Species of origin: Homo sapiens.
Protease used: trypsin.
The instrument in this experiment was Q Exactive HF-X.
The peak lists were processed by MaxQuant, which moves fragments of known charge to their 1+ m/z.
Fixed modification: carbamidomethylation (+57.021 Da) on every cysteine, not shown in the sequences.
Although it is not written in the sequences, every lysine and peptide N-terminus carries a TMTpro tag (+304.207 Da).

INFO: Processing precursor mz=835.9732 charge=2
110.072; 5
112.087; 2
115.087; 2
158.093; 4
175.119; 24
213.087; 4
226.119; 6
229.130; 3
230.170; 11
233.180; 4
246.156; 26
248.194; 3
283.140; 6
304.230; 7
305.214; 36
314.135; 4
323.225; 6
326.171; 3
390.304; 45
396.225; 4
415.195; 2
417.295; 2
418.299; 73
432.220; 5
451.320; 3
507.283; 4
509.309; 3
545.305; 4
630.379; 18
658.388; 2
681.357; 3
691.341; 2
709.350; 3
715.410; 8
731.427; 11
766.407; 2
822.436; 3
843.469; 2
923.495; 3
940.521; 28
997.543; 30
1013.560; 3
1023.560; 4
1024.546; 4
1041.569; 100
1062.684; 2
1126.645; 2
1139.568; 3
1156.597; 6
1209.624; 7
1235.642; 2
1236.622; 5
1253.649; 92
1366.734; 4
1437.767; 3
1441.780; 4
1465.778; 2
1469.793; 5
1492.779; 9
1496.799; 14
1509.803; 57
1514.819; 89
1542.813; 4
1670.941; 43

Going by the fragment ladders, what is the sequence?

At charge 2+, a precursor m/z of 835.9732 gives a neutral mass of 1669.932 Da.

Starting from water plus a proton (19.018), the y series reads from the C-terminus:
y1 175.119: +156.101 = R
y2 246.156: +71.037 = A
y(n) 432.220: +186.064 = a gap, perhaps W, or A + D, or E + G
y(n) 545.305: +113.085 = L/I
y(n) 658.388: +113.083 = L/I
y(n) 715.410: +57.022 = G
y(n) 843.469: +128.059 = Q
y(n) 940.521: +97.052 = P
y(n) 1041.569: +101.048 = T
y(n) 1156.597: +115.028 = D
y(n) 1253.649: +97.052 = P
End of the y ladder to MH+: 417.29 = L/I with the terminal +304.21

b ladder, starting at 1.007 for a proton, read from the N-terminus:
b1 418.299: +417.292 = L/I with the terminal +304.21
b3 630.379: +212.080 = a gap, perhaps D + P
b4 731.427: +101.048 = T
b(n) 1013.560: +282.133 = unidentified residues
b(n) 1126.645: +113.085 = L/I

Together the steps give LPDTPQGLL[gap 186.064]AR, with each open stretch written as its mass. Mass does not tell L from I, so L stands for either.

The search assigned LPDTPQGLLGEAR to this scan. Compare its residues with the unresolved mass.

- GE: calculated 186.064, observed 186.064
Total: 1669.932 Da calculated, 1669.932 Da from the precursor.

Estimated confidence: 0.99
Peaks accounted for: 112.087 imm. R-NH3, 158.093 y1-NH3, 175.119 y1, 213.087 int. PD, 226.119 int. PQ, 229.130 y2-NH3, 246.156 y2, 283.140 int. PQG, 305.214 tag ion, 314.135 int. PDT, 390.304 a1, 396.225 int. PQGL, 415.195 y4-NH3, 418.299 b1, 432.220 y4, 509.309 int. PQGLL, 545.305 y5, 630.379 b3, 658.388 y6, 715.410 y7, 731.427 b4, 843.469 y8, 923.495 y9-NH3, 940.521 y9, 1013.560 b7, 1023.560 y10-H2O, 1024.546 y10-NH3, 1041.569 y10, 1126.645 b8, 1139.568 y11-NH3, 1156.597 y11, 1235.642 y12-H2O, 1236.622 y12-NH3, 1253.649 y12, 1670.941 p